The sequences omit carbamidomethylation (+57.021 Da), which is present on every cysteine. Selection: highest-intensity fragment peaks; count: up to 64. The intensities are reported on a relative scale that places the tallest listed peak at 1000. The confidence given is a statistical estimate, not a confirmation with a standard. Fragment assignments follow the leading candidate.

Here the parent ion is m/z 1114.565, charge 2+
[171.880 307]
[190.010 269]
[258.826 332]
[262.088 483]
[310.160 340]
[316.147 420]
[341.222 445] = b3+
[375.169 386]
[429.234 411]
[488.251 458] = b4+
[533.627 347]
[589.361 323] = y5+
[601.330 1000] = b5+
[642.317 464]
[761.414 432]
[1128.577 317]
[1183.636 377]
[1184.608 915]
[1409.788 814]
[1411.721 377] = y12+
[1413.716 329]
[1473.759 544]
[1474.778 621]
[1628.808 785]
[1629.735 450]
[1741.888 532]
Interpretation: LLNM(+15.99)LSEEVFEFGNETLVK
P(correct): 90%
Mods: oxidation on M4 | Elemental formula: C100H158N22O33S | Theoretical neutral mass: 2227.1082 Da | Share of listed intensity explained: 21% | Backbone bonds with an ion: 5 of 18 | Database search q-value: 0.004 | Measured neutral mass: 2227.115 Da | Residues whose order the peaks leave open: L1-N3, S6-E7, E8-N14, E15-K19

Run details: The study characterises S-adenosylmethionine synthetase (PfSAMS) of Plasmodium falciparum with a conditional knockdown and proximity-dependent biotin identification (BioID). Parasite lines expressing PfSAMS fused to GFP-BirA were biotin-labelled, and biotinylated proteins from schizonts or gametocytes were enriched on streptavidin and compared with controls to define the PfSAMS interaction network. Experimental condition: organism: Plasmodium falciparum; strain: NF54; extract: streptavidin pull-down of biotinylated proteins; method: nanoLC-MS/MS Orbitrap Exploris 480 DDA positive mode. The digest was prepared with trypsin. Frag. method: HCD.